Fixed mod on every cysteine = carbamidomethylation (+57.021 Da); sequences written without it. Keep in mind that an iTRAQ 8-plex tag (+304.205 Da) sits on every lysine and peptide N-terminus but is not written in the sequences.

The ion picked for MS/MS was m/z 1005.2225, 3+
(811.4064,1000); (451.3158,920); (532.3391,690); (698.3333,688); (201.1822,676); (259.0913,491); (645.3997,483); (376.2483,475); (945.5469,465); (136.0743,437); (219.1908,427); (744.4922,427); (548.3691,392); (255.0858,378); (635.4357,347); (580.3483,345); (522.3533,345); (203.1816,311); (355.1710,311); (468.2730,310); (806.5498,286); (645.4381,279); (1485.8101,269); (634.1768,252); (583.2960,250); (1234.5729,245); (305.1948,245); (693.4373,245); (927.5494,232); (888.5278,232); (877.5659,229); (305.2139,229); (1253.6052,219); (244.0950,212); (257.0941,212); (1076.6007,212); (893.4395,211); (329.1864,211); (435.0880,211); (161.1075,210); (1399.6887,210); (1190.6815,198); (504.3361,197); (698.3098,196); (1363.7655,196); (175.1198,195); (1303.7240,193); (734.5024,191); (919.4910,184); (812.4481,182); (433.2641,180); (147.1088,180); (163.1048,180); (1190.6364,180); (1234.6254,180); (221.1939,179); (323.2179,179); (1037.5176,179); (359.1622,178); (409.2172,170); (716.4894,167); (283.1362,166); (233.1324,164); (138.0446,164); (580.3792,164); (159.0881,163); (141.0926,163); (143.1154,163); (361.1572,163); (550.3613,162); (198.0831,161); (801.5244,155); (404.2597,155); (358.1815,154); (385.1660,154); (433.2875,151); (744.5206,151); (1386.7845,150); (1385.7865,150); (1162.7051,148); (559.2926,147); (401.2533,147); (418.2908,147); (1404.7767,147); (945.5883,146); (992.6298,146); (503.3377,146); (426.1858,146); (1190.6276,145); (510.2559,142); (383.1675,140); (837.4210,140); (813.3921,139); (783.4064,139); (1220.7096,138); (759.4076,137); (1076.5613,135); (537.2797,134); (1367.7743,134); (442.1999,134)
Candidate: AGVLVGSGMGGLTVFSDGVQALIEK [99%]
Elemental formula: C120[13C]14H225N33[15N]2O40S | Calculated mass: 3012.6779 Da | Matched intensity: 26% | Cleavages seen: 16 of 24 | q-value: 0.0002 | Observed mass: 3012.646 Da
Fragment matches: y_1 (451.3158), b_3 (532.3391), b_1 (376.2483), b_8 (945.5469), b_5 (744.4922), y_2 (580.3483), b_14-18 (1485.8101), y_3 (693.4373), b_8-18 (927.5494), b_7 (888.5278), y_5 (877.5659), b_9 (1076.6007), a_3 (504.3361), y_10 (1363.7655), b_12 (1303.7240), b_2 (433.2641), b_11 (1190.6364), a_5 (716.4894), b_6 (801.5244), b_13-18 (1386.7845), b_13 (1404.7767)

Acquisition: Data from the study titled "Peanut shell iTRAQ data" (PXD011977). The specimen is from Arachis hypogaea. Digest: trypsin. The measurements were made on TripleTOF 5600.